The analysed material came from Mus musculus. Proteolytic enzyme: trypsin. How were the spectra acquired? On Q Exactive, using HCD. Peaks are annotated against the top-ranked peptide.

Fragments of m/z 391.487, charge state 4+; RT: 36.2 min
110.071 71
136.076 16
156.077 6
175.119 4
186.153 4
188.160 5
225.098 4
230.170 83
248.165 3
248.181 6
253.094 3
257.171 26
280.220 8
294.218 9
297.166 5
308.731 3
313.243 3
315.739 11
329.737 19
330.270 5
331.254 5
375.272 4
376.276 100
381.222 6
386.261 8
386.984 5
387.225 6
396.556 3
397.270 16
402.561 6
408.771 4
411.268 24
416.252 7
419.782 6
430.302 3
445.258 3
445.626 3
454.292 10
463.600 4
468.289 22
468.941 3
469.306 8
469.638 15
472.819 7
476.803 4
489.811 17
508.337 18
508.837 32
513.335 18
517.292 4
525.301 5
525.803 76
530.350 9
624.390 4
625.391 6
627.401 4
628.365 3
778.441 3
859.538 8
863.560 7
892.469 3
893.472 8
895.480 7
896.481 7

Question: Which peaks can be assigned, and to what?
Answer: 376.28 -> y1, 230.17 -> cleaved tag, 525.80 -> b5^2+, 110.07 -> immonium H, 257.17 -> y2^2+, 411.27 -> b3^2+, 468.29 -> b4^2+, 329.74 -> b2^2+, 513.34 -> y2, 136.08 -> immonium Y, 294.22 -> b1^2+, 386.98 -> precursor-H2O^4+, 517.29 -> b5-NH3^2+, 225.10 -> internal DH-CO, 628.37 -> y3, 396.56 -> b6^3+, 253.09 -> internal DH

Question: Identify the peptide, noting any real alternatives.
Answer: (+229.16)-K(+229.16)AYNDHK(+229.16)
Confidence in the match: high

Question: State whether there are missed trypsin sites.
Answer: The sequence shows 1: after K1.